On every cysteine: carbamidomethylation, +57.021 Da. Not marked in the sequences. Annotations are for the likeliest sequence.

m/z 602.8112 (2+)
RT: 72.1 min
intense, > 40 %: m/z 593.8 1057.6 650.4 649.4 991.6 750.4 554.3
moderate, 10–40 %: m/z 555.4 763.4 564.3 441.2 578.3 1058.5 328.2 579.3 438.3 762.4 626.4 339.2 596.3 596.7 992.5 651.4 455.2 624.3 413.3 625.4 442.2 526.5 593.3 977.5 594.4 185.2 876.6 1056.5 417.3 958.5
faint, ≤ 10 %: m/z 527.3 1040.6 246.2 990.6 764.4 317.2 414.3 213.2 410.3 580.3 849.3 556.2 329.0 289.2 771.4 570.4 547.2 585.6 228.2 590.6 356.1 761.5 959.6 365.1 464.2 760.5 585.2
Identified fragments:
289.2  y2 +NR
417.3  y3 +Q
564.3  y4 +F
750.4  y5 +W
849.3  y6 +V
977.5  y7 +Q
228.2  b2 +QV
356.1  b3 +Q
455.2  b4 +V
547.2  y4-NH3
339.2  b3-NH3
438.3  b4-NH3
624.3  b5-NH3
771.4  b6-NH3
328.2  a3
760.5  a6
593.8  parent-H2O^2+
Assignment: QVQVWFQNR
Conf.: 0.99
PTMs: none
Chemical formula: C55H81N17O14
Calculated monoisotopic mass: 1203.6149 Da
Error: -5.8 ppm
Explained intensity: 28%
Cleavages seen: 6 of 8
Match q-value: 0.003
Measured neutral mass: 1203.608 Da
Stretches of unproven order: Q1-V2, N8-R9

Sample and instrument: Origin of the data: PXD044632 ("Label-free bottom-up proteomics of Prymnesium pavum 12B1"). The analysed material came from Prymnesium parvum. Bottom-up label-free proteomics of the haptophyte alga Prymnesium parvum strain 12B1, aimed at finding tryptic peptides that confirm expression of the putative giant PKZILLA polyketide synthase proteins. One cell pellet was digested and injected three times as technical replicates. For digestion, trypsin was used. Peptides were fragmented with CID and the spectra were recorded on Orbitrap Fusion. Low-resolution MS/MS; allow 0.5 m/z on fragment masses.